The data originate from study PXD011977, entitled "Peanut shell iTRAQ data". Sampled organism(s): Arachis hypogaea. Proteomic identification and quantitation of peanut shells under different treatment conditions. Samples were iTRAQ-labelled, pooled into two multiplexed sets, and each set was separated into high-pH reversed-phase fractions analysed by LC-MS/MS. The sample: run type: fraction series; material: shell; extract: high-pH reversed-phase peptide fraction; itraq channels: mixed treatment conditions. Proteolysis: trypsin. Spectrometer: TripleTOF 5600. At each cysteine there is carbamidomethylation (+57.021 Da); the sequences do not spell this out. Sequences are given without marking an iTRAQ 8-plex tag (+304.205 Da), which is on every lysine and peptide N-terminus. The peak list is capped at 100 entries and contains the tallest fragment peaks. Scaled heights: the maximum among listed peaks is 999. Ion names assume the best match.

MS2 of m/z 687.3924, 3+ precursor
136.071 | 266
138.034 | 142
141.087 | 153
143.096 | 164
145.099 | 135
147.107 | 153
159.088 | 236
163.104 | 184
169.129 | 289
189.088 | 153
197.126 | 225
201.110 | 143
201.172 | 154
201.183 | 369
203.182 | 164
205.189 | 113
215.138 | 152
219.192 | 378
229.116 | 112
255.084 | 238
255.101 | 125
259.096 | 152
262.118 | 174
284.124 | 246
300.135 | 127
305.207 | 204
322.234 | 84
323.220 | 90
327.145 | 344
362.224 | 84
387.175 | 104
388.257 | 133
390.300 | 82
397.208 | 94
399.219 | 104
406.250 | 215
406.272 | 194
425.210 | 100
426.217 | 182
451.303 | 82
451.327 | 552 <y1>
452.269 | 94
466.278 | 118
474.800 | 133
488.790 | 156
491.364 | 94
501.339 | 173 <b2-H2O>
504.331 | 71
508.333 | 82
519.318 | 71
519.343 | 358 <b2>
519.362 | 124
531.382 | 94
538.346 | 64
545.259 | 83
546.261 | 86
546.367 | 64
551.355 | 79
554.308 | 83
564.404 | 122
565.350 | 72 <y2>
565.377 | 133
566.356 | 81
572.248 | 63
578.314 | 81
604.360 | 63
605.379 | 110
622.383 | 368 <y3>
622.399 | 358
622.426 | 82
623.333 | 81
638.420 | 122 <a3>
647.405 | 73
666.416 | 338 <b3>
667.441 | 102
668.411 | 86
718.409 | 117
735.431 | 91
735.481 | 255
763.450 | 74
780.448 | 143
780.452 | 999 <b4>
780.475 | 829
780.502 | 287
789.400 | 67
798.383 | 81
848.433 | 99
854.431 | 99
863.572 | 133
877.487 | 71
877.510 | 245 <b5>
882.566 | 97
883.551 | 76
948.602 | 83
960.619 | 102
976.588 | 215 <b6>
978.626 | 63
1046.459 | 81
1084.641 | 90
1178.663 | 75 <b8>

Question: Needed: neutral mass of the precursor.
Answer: With 1.00728 as the proton mass, (m/z − 1.00728) × 3 = 2059.155 Da.

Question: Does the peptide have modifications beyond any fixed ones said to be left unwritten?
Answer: None to report.

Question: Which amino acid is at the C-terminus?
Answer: Lysine, written K.

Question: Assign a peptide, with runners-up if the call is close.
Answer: TLFNPVMAFIGNK, probability 0.99